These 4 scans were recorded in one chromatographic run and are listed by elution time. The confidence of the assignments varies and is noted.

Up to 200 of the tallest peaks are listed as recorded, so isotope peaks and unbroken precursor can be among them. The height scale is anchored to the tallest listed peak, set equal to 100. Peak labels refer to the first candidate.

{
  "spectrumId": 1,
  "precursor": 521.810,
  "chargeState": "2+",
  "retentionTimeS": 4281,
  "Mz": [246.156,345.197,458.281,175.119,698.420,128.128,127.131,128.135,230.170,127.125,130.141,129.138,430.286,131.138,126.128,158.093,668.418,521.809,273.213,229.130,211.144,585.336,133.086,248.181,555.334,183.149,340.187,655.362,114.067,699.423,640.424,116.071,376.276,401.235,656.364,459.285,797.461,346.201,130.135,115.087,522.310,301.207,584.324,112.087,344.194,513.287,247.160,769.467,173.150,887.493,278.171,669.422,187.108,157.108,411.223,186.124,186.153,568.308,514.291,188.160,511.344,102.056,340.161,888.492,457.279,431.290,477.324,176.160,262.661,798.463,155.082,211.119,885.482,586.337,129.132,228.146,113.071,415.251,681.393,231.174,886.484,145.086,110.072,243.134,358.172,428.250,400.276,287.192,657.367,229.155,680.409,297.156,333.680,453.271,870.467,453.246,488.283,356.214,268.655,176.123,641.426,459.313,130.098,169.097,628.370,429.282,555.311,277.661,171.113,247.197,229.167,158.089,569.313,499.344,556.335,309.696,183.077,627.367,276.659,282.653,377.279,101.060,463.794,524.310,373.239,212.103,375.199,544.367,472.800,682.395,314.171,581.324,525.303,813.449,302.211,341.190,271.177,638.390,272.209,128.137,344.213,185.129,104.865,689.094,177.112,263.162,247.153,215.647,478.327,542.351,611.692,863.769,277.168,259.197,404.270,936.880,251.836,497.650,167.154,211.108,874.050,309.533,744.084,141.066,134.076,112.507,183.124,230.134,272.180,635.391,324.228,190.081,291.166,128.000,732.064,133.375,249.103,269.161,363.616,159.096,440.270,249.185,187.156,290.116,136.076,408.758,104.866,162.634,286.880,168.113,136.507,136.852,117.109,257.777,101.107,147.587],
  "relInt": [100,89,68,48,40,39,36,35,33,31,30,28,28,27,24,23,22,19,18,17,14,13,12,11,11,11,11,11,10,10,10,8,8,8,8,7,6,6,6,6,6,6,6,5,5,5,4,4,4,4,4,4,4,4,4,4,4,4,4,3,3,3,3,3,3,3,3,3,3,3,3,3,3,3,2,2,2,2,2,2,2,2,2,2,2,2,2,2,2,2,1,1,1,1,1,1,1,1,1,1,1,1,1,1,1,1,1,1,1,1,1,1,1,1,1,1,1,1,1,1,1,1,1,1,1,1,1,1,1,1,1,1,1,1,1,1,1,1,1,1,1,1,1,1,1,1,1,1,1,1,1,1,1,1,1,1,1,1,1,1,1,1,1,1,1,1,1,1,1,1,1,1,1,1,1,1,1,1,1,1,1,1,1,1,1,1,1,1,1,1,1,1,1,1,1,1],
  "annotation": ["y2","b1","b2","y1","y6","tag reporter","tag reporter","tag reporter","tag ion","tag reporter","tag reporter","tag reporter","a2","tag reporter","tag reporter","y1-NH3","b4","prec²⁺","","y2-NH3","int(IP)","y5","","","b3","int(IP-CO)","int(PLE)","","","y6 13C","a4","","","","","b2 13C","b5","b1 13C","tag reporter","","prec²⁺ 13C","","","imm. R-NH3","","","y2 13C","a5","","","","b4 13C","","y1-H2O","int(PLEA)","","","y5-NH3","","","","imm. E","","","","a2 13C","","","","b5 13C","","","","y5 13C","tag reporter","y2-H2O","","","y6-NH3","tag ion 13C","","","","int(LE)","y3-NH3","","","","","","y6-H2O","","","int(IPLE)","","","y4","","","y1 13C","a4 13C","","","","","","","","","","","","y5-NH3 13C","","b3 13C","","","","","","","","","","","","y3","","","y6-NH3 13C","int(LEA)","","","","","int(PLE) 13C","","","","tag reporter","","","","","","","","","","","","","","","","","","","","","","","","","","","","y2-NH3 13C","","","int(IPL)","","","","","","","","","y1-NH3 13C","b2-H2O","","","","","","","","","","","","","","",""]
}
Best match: (tmt)-DIPLEAR - 0.90
Elemental formula: C43[13C]4H80N11[15N]O14

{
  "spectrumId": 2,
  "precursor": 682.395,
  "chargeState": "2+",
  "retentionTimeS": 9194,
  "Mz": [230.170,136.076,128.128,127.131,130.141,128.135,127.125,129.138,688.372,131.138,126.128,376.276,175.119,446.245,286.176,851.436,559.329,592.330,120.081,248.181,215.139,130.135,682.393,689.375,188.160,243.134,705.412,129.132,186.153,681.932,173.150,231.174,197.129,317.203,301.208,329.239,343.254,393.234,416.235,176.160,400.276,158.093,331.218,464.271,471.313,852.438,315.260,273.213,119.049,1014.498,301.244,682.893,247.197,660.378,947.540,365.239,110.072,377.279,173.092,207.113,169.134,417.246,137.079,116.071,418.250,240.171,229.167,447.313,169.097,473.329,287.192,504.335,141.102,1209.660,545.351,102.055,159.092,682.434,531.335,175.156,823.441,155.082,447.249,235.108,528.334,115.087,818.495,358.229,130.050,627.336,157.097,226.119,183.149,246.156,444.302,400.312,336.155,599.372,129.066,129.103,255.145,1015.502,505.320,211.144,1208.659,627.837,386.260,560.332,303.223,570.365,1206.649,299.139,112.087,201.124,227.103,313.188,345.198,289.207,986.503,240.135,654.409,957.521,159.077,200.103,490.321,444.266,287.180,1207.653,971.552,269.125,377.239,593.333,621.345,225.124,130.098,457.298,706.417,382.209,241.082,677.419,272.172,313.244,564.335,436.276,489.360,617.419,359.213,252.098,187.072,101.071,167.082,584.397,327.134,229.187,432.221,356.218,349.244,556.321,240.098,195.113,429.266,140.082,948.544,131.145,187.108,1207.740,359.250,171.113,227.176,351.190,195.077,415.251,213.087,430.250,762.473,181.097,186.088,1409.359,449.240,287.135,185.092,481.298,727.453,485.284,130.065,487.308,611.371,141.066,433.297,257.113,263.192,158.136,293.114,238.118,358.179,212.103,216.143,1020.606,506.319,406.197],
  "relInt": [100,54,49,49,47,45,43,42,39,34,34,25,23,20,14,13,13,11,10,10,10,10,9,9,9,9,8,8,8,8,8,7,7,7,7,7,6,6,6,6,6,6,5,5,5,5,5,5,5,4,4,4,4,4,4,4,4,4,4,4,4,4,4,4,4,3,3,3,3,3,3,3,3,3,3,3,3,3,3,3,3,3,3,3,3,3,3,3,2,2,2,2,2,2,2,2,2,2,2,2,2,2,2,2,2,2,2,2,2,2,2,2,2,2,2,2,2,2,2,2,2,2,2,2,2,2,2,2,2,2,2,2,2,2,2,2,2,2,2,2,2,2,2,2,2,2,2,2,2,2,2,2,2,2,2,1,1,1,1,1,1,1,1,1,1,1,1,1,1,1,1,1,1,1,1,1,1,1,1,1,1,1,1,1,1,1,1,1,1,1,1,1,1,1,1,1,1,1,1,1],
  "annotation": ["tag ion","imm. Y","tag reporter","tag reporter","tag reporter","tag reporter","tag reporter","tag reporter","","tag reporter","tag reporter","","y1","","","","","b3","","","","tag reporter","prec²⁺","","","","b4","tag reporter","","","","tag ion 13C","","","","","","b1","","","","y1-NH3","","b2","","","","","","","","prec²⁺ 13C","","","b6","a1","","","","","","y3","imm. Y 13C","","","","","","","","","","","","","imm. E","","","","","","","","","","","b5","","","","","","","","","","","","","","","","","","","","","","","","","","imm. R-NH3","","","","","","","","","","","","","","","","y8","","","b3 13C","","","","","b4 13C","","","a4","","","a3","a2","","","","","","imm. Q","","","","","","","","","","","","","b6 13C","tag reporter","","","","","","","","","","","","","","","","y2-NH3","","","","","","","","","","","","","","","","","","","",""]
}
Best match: (tmt)-YAQLIELER - 0.70

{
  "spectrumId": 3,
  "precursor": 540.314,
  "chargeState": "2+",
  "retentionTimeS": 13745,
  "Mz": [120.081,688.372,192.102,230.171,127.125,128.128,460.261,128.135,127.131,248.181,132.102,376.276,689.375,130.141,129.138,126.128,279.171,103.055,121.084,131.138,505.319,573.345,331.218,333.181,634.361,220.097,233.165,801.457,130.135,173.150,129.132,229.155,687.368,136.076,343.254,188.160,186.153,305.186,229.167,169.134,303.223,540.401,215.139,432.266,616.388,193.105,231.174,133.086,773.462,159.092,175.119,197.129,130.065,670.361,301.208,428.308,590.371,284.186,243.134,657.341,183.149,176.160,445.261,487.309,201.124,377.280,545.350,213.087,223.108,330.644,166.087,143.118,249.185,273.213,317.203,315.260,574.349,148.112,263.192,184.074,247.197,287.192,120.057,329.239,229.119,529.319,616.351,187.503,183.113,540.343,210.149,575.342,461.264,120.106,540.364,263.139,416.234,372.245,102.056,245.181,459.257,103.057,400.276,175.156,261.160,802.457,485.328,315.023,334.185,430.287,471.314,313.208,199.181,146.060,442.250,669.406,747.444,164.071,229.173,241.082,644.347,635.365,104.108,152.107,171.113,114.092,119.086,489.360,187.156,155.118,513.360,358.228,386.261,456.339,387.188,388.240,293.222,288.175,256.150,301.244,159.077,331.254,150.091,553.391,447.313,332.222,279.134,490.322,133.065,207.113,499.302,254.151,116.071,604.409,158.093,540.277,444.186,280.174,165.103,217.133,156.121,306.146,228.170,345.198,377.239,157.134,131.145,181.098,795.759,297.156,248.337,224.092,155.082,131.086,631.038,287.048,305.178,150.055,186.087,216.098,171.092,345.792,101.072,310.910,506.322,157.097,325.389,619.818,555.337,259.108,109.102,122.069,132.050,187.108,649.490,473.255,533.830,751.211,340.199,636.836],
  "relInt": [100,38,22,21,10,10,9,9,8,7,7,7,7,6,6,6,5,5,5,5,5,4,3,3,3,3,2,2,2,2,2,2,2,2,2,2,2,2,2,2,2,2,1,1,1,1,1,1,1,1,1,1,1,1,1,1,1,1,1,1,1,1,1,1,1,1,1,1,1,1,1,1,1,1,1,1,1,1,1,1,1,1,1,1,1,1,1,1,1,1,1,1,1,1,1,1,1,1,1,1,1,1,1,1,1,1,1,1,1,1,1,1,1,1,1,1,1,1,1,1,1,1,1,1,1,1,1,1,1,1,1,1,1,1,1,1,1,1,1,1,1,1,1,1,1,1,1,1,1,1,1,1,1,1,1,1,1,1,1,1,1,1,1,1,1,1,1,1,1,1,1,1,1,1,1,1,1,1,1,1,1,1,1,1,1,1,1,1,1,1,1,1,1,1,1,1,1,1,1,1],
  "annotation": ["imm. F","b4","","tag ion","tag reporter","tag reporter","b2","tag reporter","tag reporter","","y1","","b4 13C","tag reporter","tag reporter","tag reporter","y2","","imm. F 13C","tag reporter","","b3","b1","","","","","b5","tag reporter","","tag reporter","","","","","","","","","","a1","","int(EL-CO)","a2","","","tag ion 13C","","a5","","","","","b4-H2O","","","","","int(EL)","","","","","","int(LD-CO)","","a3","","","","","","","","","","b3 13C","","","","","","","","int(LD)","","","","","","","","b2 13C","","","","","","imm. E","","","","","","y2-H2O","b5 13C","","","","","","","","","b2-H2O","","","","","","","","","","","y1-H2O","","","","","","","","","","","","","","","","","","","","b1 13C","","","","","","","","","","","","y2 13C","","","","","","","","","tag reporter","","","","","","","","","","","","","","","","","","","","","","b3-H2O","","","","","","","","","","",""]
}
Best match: (tmt)-TELDLFL - 0.80

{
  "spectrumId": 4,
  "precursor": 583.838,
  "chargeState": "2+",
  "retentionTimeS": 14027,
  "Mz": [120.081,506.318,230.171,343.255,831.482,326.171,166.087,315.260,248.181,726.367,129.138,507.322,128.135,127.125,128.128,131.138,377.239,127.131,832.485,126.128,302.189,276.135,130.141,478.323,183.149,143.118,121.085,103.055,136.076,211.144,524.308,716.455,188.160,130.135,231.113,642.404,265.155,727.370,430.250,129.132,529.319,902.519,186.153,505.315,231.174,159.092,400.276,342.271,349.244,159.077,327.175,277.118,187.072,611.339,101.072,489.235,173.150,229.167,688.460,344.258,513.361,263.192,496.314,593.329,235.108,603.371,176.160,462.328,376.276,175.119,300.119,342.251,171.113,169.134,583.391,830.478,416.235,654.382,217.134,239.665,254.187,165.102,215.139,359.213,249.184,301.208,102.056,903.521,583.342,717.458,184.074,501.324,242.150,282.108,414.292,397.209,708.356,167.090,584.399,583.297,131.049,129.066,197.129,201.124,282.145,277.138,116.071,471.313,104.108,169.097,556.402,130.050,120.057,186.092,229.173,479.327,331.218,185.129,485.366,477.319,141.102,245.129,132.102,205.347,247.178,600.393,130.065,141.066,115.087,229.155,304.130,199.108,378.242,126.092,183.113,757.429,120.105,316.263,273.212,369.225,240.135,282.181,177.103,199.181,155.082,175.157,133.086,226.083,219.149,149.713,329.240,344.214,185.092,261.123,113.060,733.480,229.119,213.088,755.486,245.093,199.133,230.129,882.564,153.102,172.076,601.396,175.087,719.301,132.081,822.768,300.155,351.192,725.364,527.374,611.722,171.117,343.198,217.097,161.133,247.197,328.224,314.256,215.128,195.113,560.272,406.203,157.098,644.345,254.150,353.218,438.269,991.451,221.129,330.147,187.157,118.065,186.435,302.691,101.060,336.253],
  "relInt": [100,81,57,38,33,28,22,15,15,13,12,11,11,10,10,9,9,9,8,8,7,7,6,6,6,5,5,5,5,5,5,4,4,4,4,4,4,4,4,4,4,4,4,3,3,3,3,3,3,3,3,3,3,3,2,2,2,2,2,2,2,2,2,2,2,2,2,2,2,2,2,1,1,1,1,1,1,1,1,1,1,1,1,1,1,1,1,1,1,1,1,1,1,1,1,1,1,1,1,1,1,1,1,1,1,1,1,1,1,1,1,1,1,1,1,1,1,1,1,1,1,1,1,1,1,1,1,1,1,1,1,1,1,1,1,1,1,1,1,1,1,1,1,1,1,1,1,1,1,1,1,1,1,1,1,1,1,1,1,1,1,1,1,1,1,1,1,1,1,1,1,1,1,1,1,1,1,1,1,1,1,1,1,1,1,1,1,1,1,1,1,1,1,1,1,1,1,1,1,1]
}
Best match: unknown

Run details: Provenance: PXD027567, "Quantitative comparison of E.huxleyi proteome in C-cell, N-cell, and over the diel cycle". The specimen is from Emiliania huxleyi. The enzyme used for digestion was trypsin. Spectra were acquired by HCD fragmentation; the instrument was Q Exactive HF.